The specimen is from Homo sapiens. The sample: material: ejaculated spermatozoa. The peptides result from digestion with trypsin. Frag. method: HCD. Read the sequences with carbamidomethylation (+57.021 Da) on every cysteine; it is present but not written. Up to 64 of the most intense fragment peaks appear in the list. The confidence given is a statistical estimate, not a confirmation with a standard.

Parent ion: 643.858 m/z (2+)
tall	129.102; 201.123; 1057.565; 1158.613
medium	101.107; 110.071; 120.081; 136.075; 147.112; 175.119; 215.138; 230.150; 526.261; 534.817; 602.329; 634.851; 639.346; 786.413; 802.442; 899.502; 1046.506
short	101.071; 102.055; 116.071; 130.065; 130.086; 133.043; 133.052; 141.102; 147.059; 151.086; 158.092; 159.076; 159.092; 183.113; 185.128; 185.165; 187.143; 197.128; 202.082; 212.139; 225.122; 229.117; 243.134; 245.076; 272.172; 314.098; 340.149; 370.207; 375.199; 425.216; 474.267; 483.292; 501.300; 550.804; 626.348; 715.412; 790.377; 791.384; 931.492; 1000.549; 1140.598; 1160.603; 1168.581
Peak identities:
175.119,y1 +R
425.216,y3 +SY
526.261,y4 +T
639.346,y5 +L
786.413,y6 +F
899.502,y7 +L
1000.549,y8 +T
1057.565,y9 +G
1158.613,y10 +T
230.150,b2 +KT
501.300,b5 +GTL
158.092,y1-NH3
1140.598,y10-H2O
212.139,b2-H2O
370.207,b4-H2O
483.292,b5-H2O
101.107,a1
634.851,parent-H2O^2+
159.076,internal TG
187.143,internal TL-CO
197.128,internal TL-H2O
215.138,internal TL
120.081,F immonium
136.075,Y immonium
Putative IDs:
1. KTGTLFLTSYR: 0.99
Theoretical neutral mass: 1285.7030 Da
Bond coverage: 9 of 10
Protein match: Postacrosomal sheath WW domain-binding protein (WBP2NL, Q6ICG8)
Residues: 47-57
Precursor neutral mass: 1285.701 Da